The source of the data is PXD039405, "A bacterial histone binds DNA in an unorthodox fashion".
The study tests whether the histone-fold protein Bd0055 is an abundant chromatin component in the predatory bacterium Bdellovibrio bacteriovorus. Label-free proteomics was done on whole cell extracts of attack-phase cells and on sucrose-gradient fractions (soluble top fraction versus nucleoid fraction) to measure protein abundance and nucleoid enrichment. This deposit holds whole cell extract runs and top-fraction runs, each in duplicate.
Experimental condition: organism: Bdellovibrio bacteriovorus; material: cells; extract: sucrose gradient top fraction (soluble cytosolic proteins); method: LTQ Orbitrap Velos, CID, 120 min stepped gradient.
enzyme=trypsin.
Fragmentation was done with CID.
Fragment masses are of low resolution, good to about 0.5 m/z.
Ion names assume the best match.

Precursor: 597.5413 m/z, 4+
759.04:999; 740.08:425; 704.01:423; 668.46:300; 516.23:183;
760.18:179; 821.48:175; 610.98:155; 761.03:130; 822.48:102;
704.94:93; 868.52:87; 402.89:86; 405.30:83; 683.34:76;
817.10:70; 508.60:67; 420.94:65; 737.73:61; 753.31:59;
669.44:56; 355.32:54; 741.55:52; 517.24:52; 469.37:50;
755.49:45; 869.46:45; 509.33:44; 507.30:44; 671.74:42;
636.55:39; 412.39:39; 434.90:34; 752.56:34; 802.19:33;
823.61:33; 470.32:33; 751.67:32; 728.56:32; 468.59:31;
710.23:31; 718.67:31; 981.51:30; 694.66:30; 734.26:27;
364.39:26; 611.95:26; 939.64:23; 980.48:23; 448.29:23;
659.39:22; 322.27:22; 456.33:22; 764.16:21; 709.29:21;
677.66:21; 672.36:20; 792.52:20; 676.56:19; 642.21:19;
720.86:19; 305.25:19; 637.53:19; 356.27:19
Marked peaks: 402.89 -> y6++; 610.98 -> y10++; 668.46 -> y11++; 704.01 -> y12++; 740.08 -> y19+++; 755.49 -> b7; 759.04 -> y20+++; 868.52 -> b8; 869.46 -> b8 isotope; 981.51 -> b9
First choice: IGGLNHYLLADGM[+15.9949]PDERENTR - very strong
Modifications: oxidation on M13
Calculated monoisotopic mass: 2386.1336 Da
Intensity explained: 50%
Cleavages seen: 8 of 20
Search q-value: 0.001
Protein: Probable chemoreceptor glutamine deamidase CheD (cheD, A0A1Z3NBQ4)
Location: 39-59
Precursor neutral mass: 2386.136 Da